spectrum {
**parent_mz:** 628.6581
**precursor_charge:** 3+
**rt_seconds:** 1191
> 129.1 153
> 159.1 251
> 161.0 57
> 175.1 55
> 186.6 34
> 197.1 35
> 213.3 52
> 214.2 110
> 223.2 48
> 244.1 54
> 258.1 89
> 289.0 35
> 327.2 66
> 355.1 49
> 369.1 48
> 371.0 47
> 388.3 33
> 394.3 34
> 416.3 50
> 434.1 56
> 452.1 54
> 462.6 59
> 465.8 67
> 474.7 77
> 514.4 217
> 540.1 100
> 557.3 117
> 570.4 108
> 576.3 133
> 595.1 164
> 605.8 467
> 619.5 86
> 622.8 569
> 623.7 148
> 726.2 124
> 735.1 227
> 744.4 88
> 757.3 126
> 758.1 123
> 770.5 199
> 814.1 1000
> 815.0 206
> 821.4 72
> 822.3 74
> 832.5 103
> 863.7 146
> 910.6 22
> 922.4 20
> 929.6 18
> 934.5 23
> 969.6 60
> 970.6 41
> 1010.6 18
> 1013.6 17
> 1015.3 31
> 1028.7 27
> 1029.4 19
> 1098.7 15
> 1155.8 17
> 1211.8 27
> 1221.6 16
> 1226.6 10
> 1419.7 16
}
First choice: TGVSAEQNKHTESVLQR (near certain)
Modifications: none; Explained intensity: 51%; Cleavages seen: 9 of 16; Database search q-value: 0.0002; Source protein: Putative ribosome-binding factor A, mitochondrial (Rbfa, Q6P3B9); Location: 144-160; Organism: Mus musculus; Measured neutral mass: 1882.952 Da; Order not fixed by the main ion series: A5-Q7, T11-Q16
Labelled peaks:
y1 175.1
y7 832.5
y8 969.6
y10 1211.8
y13^2 770.5
y13^3 514.4
y14^2 814.1
y15^2 863.7
y15^3 576.3
y16^3 595.1
b2 159.1
b3 258.1
b8^2 394.3
b4-18 327.2
y12^2 or b14^2 735.1
prec-18^3 622.8
y8+i 970.6

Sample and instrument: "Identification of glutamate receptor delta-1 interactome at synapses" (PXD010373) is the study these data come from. Sample: Mus musculus. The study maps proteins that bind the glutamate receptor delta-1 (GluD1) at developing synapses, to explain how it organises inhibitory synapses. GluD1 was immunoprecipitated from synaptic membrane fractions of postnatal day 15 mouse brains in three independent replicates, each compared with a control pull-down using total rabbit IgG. Recorded for this sample: strain: Swiss; material: brain synaptic membrane fraction; time: postnatal day 15; extract: immunoprecipitation, on-bead tryptic digest. Proteins were subjected to digestion with trypsin. The spectra come from Orbitrap Fusion Lumos, and fragmentation was by HCD. Fragment masses are of low resolution, good to about 0.5 m/z.